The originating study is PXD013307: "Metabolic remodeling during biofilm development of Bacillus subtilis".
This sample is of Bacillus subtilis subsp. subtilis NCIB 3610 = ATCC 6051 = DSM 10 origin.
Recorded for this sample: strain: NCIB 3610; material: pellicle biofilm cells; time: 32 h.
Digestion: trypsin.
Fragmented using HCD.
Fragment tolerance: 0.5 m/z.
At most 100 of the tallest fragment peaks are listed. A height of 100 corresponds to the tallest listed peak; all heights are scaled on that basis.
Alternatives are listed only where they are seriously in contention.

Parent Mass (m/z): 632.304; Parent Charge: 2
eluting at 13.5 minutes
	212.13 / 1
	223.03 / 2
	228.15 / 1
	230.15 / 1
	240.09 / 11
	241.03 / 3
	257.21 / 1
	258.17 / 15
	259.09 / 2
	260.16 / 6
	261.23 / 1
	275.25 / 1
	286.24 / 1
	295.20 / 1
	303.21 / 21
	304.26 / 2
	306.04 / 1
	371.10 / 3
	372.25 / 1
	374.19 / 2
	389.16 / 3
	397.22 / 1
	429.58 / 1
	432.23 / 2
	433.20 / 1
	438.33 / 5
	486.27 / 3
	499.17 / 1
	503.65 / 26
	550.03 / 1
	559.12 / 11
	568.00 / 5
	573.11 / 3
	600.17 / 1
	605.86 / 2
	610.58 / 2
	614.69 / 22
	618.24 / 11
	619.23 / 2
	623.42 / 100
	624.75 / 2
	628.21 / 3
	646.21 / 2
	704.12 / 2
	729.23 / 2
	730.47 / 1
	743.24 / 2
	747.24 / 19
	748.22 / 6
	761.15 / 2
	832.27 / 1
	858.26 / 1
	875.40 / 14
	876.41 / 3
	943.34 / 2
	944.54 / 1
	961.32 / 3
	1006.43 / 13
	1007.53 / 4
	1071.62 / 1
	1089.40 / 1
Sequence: EQMKEDAEKR
Posterior probability: 99%
Mods: none | Chemical formula: C50H86N16O20S | Order taken from the database: A7-E8, K9-R10
Annotated peaks:
b2-H2O 240.09
b2 258.17
y2 303.21
b3-H2O 371.10
b3 389.16
y7++ 438.33
y4-NH3 486.27
y8++ 503.65
y9++ 568.00
y5 618.24
y5 iso1 619.23
p-H2O++ 623.42
b5-H2O 628.21
b6-H2O 743.24
y6 747.24
y6 iso1 748.22
b6 761.15
y7 875.40
y7 iso1 876.41
b8-H2O 943.34
b8-H2O iso1 944.54
b8 961.32
y8 1006.43
y8 iso1 1007.53